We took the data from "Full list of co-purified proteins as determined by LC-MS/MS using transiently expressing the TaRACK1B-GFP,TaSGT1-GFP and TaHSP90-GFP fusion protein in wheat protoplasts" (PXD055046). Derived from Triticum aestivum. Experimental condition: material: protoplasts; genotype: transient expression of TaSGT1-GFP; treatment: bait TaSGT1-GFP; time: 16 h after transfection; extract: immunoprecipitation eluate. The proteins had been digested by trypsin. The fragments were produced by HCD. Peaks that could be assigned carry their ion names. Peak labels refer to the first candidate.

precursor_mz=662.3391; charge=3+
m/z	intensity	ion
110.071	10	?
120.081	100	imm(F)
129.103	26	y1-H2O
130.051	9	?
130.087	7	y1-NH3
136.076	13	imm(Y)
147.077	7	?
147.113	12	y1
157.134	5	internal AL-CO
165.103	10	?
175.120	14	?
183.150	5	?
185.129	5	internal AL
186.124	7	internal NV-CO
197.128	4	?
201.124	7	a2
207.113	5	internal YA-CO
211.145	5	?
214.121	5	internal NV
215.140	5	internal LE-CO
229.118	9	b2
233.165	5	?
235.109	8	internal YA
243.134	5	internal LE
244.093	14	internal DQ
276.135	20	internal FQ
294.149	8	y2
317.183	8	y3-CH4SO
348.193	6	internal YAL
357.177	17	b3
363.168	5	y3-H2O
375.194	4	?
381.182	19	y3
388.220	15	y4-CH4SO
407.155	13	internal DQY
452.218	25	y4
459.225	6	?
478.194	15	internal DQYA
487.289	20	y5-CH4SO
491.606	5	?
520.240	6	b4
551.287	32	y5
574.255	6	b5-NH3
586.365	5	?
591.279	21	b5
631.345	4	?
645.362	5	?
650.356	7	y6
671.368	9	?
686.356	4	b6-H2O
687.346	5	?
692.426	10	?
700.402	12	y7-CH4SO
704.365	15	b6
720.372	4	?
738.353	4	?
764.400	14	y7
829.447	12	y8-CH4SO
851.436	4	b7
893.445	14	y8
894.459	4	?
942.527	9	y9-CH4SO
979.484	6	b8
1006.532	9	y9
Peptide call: IDQYALFQLENVVASM(+15.99)K - 99%
Error: -1.1 ppm
Matched intensity: 81%
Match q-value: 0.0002
Observed mass: 1983.995 Da